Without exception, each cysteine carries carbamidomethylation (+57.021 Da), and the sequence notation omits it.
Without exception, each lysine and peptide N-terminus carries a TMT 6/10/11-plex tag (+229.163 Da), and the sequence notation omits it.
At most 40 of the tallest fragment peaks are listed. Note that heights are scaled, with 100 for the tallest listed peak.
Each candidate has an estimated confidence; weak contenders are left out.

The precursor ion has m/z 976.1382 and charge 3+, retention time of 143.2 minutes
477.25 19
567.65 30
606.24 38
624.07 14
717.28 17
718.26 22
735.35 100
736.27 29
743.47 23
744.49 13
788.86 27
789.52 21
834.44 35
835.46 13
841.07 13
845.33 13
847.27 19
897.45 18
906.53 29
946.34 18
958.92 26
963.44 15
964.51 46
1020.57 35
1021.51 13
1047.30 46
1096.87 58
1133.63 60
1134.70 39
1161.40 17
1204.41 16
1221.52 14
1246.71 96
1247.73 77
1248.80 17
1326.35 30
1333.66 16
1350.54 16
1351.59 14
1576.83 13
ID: ALDTLYNIISNEEEEEVEENSTR (secure, 99%)
Modifications: only the fixed ones
Elemental formula: C120[13C]4H197N30[15N]O50
Error: -0.1 ppm
Explained intensity: 82%
Backbone bonds with an ion: 14 of 22
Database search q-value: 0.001
Protein match: General vesicular transport factor p115 (USO1, O60763)
Location: 82-104
Organism: Homo sapiens
Precursor neutral mass: 2925.393 Da
Stretches of unproven order: A1-L5, N11-E12, N20-S21, T22-R23
Peak identities:
y6+: 735.35
b9+: 1246.71
b9+ isotope: 1247.73
b8+: 1133.63
b17++: 1096.87
b16++: 1047.30
b8+ isotope: 1134.70
y5+: 606.24
b7+: 1020.57
y7+: 834.44
b21++: 1326.35
y6+ isotope: 736.27
b6+: 906.53
b5+: 743.47
y6-NH3+: 718.26
y4+: 477.25
y8-NH3+: 946.34
y15++: 897.45
y6-H2O+: 717.28
b18++: 1161.40
b10+: 1333.66
y11+: 1350.54
y8+: 963.44
y11+ isotope: 1351.59
b9++: 624.07
y10+: 1221.52
b12+: 1576.83
y7+ isotope: 835.46
b5+ isotope: 744.49
y14++: 841.07
b7+ isotope: 1021.51

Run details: The sample was taken from Homo sapiens. Sample details: fraction: 2. Proteolysis: trypsin. Peptides were fragmented with CID and the spectra were recorded on Orbitrap Fusion Lumos. Low-resolution MS/MS; allow 0.5 m/z on fragment masses.